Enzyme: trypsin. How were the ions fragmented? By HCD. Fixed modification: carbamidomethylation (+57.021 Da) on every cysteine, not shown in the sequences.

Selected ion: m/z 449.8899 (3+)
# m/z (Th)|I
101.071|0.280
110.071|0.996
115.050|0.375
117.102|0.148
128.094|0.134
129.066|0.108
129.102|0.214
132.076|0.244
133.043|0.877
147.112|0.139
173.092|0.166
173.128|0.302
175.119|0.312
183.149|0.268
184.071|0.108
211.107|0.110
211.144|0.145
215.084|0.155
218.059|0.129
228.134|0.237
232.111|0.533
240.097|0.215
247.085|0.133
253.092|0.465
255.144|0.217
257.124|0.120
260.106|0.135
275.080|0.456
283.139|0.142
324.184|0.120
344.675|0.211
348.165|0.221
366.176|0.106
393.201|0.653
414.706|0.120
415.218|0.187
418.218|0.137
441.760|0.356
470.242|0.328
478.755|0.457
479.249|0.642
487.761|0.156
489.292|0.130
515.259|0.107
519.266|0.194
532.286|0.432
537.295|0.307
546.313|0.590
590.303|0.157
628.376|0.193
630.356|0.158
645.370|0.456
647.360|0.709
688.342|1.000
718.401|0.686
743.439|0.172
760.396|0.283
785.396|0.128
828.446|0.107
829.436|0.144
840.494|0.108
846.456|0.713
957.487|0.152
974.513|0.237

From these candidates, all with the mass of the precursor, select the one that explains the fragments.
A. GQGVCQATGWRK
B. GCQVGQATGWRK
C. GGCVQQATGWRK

C fits best. Totals of matched b and y ions: 7 for A, 8 for B and 12 for C.

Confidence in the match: 0.99
Matched peaks:
- 101.071: imm. Q
- 115.050: b2
- 129.102: y1-H2O
- 133.043: imm. C(cam)
- 147.112: y1
- 247.085: a3
- 275.080: b3
- 324.184: y5++
- 415.218: y7-NH3++
- 478.755: y8-H2O++
- 479.249: y8-NH3++
- 487.761: y8++
- 489.292: y3
- 537.295: y9++
- 546.313: y4
- 647.360: y5
- 718.401: y6
- 828.446: y7-H2O
- 829.436: y7-NH3
- 846.456: y7
- 957.487: y8-NH3
- 974.513: y8